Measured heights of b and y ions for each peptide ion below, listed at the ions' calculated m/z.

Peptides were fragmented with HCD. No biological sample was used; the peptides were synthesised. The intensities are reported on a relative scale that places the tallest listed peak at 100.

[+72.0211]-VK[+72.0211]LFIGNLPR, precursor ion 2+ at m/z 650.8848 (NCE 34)
172.097 5 b1
175.119 8 y1
272.172 25 y2
372.213 100 b2
385.256 4 y3
485.297 28 b3
499.299 6 y4
556.320 51 y5
632.365 5 b4
669.404 47 y6
745.449 1 b5
816.473 96 y7
929.557 80 y8
1029.598 1 b8
1129.673 8 y9

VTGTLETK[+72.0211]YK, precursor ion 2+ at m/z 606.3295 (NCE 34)
147.113 9 y1
201.123 34 b2
258.145 5 b3
310.176 17 y2
359.193 5 b4
472.277 1 b5
477.761 1 y7(2+)
510.292 21 y3
556.795 1 y9(2+)
601.319 1 b6
611.340 44 y4
702.367 4 b7
740.383 58 y5
853.467 45 y6
954.514 16 y7
1011.536 100 y8
1112.583 39 y9

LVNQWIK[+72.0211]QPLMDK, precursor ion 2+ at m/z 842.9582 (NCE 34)
147.113 13 y1
213.160 19 b2
262.140 19 y2
327.203 9 b3
393.180 24 y3
455.261 10 b4
466.250 1 y7(2+)
506.264 6 y4
522.792 1 y8(2+)
603.317 100 y5
641.341 8 b5
731.376 11 y6
754.425 3 b6
931.492 44 y7
954.541 2 b7
1044.576 34 y8
1230.655 25 y9
1358.714 4 y10
1472.757 6 y11

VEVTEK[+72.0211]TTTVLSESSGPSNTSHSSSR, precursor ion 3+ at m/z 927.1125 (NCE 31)
175.119 40 y1
229.118 100 b2
262.151 3 y2
328.187 37 b3
429.234 14 b4
436.215 37 y4
530.244 6 y10(2+)
558.755 10 y11(2+)
637.348 16 b11(2+)
660.306 5 y6
710.308 8 y14(2+)
761.354 3 y7
810.366 10 y16(2+)
859.901 14 y17(2+)
875.397 1 y8
909.454 18 b17(2+)
960.948 6 y19(2+)
962.429 7 y9
1011.472 25 y20(2+)
1059.481 11 y10
1060.516 6 b20(2+)
1111.530 19 y21(2+)
1116.503 15 y11
1176.052 20 y22(2+)
1203.535 13 y12
1226.575 16 y23(2+)
1259.593 3 b24(2+)
1290.567 10 y13
1419.609 1 y14
1506.641 4 y15
1619.726 20 y16
1718.794 2 y17

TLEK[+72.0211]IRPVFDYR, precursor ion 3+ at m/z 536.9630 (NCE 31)
175.119 10 y1
215.139 18 b2
338.182 100 y2
344.182 2 b3
350.177 1 y5(2+)
398.703 1 y6(2+)
407.245 1 b6(2+)
453.209 3 y3
476.754 5 y7(2+)
533.296 7 y8(2+)
544.298 3 b4
600.278 2 y4
633.354 14 y9(2+)
657.382 1 b5
697.875 94 y10(2+)
754.417 13 y11(2+)
796.399 10 y6
813.483 1 b6
1009.604 1 b8

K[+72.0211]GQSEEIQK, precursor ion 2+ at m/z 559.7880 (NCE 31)
147.113 100 y1
237.121 1 b4(2+)
258.145 61 b2
275.171 24 y2
386.203 44 b3
388.255 34 y3
431.219 10 y7(2+)
602.278 4 b5
646.341 13 y5
731.321 15 b6
733.373 43 y6
844.405 26 b7
861.431 24 y7
918.453 46 y8
972.463 4 b8

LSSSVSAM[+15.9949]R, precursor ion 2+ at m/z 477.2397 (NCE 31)
175.119 38 y1
201.123 59 b2
290.150 5 y5(2+)
322.154 5 y2
377.182 4 y7(2+)
393.191 18 y3
480.223 100 y4
561.288 4 b6
579.292 36 y5
666.324 21 y6
753.356 79 y7
840.388 50 y8

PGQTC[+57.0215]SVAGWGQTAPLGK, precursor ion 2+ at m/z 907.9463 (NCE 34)
147.113 12 y1
155.081 10 b2
204.134 32 y2
283.140 44 b3
317.218 9 y3
384.188 14 b4
414.271 100 y4
485.308 17 y5
544.218 4 b5
586.356 11 y6
631.250 6 b6
730.319 8 b7
771.436 15 y8
801.356 6 b8
859.420 8 y17(2+)
957.515 6 y9
1014.537 18 y10
1044.457 5 b10
1085.574 18 y11
1184.642 10 y12
1271.674 8 y13
1330.584 3 b13
1431.705 6 y14
1532.753 5 y15

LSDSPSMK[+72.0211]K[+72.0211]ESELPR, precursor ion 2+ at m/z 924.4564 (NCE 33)
175.119 25 y1
201.123 16 b2
272.172 56 y2
316.150 13 b3
385.256 31 y3
403.182 9 b4
514.298 7 y4
565.806 4 y8(2+)
601.330 38 y5
631.326 4 y9(2+)
718.308 5 b7
723.369 69 y11(2+)
730.373 57 y6
766.885 9 y12(2+)
918.424 4 b8
930.489 92 y7
1118.540 3 b9
1130.605 83 y8
1261.646 41 y9
1348.678 49 y10
1445.730 100 y11
1532.762 15 y12
1647.789 8 y13

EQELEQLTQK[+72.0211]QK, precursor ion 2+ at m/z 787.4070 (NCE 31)
147.113 100 y1
258.108 85 b2
275.171 19 y2
387.151 49 b3
409.243 2 y6(2+)
473.272 4 y7(2+)
475.287 65 y3
500.235 36 b4
594.335 7 y9(2+)
603.346 25 y4
704.394 76 y5
722.886 3 y11(2+)
757.336 8 b6
817.478 50 y6
945.536 29 y7
971.468 7 b8
1074.579 63 y8
1187.663 29 y9
1316.706 22 y10

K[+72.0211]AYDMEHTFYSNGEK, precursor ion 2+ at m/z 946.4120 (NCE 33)
147.113 100 y1
272.160 45 b2
333.177 33 y3

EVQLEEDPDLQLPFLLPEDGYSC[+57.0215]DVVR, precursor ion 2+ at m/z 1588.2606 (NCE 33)
175.119 13 y1
274.187 3 y2
357.177 28 b3
373.256 20 y3
470.261 10 b4
488.283 4 y4
599.304 8 b5
728.346 4 b6
735.345 11 y6
843.373 7 b7
898.409 4 y7
940.426 7 b8
955.430 47 y8
1070.457 8 y9
1168.537 4 b10
1296.552 100 y11
1409.637 20 y12
1522.721 4 y13
1523.739 5 y26(2+)
1766.842 23 y15
1879.926 6 y16

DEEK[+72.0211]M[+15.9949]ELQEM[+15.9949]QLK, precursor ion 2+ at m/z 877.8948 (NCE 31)
147.113 65 y1
245.077 73 b2
260.197 40 y2
374.119 19 b3
388.255 22 y3
535.291 39 y4
574.235 59 b4
591.281 18 y9(2+)
664.333 47 y5
691.339 17 y10(2+)
721.271 18 b5
792.392 100 y6
820.381 6 y12(2+)
850.313 5 b6
905.476 68 y7
963.398 12 b7
1034.519 55 y8
1091.456 4 b8
1181.554 49 y9
1381.670 8 y10